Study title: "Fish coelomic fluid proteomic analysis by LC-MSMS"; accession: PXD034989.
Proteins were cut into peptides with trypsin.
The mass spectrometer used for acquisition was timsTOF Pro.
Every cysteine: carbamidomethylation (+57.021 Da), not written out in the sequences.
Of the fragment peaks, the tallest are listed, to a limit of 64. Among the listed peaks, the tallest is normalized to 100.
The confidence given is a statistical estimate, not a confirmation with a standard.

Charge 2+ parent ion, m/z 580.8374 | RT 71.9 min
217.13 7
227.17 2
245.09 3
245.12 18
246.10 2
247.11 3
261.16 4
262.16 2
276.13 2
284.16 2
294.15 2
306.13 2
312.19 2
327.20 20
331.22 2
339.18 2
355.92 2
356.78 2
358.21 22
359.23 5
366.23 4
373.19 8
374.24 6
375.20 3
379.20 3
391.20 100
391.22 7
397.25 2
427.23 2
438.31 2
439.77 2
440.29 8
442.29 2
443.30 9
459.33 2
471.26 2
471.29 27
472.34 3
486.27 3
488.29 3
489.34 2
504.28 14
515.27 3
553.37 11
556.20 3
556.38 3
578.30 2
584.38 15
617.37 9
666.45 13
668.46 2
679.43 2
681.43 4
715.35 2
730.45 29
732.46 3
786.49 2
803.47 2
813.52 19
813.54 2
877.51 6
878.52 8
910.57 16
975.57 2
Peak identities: 294.15 (y2 +M[Oxidation]K), 391.20 (y3 +P), 504.28 (y4 +I), 617.37 (y5 +I), 730.45 (y6 +I), 877.51 (y7 +F), 284.16 (b3 +SVP), 276.13 (y2-H2O), 327.20 (y3-CH4SO), 373.19 (y3-H2O), 553.37 (y5-CH4SO), 666.45 (y6-CH4SO), 813.52 (y7-CH4SO), 910.57 (y8-CH4SO), 358.21 (int PFI), 374.24 (int FII), 471.26 (int IIPM[Oxidation]), 471.29 (int PFII), 681.43 (int PFIIIP)
Proposed peptide: SVPFIIIPM[Oxidation]K (secure, 99%)
PTMs: oxidation on M9
Formula: C56H93N11O13S
Theoretical neutral mass: 1159.6675 Da
Intensity explained: 66%
Cleavages seen: 6 of 9
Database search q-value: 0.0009
Measured neutral mass: 1159.660 Da